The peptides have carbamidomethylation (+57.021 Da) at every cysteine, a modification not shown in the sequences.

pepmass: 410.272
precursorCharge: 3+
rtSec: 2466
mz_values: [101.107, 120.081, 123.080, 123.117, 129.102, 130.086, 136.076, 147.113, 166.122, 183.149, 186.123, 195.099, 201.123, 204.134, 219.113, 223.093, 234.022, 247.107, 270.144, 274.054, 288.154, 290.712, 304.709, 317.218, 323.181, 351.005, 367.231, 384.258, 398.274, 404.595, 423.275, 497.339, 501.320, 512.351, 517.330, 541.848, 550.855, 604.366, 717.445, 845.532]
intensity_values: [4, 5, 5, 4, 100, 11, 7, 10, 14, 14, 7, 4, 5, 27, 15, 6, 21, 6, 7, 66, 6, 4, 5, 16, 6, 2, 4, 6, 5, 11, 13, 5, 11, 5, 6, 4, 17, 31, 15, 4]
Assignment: KVGVKLSSLLGK (prob. 99%)
PTMs: none | Explained intensity: 63% | Backbone bonds with an ion: 9 of 11 | Precursor neutral mass: 1227.794 Da
Ions assigned:
y1	147.11
y2	204.13
y3	317.22
y5	517.33
y6	604.37
y7	717.45
y8	845.53
y8(2+)	423.28
y10(2+)	501.32
y11(2+)	550.86
b4	384.26
b5	512.35
b11(2+)	541.85
y1-18	129.10
y1-17	130.09
y2-18	186.12
b4-17	367.23
b6-17(2+)	304.71
a1	101.11
prec-17(3+)	404.60
int LSS-18	270.14
int LSS	288.15
int GVKL	398.27

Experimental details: Origin (species): Homo sapiens. Sample details: tag: TAP. Digestion was done with trypsin. Fragmentation: HCD.